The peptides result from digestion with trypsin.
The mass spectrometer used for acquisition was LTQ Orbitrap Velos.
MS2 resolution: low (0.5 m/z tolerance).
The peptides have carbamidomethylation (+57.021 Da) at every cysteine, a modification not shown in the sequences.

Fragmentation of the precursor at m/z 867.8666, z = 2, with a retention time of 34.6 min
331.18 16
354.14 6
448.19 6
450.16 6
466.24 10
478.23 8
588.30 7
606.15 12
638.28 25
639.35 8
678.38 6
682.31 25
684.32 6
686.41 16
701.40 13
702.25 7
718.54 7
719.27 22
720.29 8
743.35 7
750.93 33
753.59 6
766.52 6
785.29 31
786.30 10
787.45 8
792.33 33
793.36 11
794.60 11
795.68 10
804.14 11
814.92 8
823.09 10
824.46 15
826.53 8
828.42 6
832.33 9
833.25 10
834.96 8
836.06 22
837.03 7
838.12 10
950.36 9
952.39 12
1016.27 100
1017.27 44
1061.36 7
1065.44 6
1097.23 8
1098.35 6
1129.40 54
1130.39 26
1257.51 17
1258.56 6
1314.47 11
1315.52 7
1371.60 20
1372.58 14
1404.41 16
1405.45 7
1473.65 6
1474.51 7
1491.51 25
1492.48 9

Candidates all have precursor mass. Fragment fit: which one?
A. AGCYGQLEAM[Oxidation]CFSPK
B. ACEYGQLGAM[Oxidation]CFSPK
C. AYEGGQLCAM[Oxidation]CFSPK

C, peptide AYEGGQLCAM[Oxidation]CFSPK. Count of matched b and y ions: 12 for A, 11 for B and 18 for C.

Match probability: 99%
Fragment ions: {"y8": 1016.27, "y9": 1129.40, "y8 isotope": 1017.27, "y13++": 750.93, "y6": 785.29, "y9 isotope": 1130.39, "b13": 1491.51, "y5": 638.28, "b7": 719.27, "y12": 1371.60, "y10": 1257.51, "y3": 331.18, "y12++": 686.41, "b12": 1404.41, "y12 isotope": 1372.58, "b6": 606.15, "y11": 1314.47, "y6 isotope": 786.30, "b13 isotope": 1492.48, "y14++": 832.33, "b9": 950.36, "y5 isotope": 639.35, "b7 isotope": 720.29, "b10": 1097.23, "b12 isotope": 1405.45, "b6-H2O": 588.30, "y11 isotope": 1315.52, "b13-NH3": 1474.51, "y10 isotope": 1258.56, "b13-H2O": 1473.65, "a5": 450.16, "b10 isotope": 1098.35}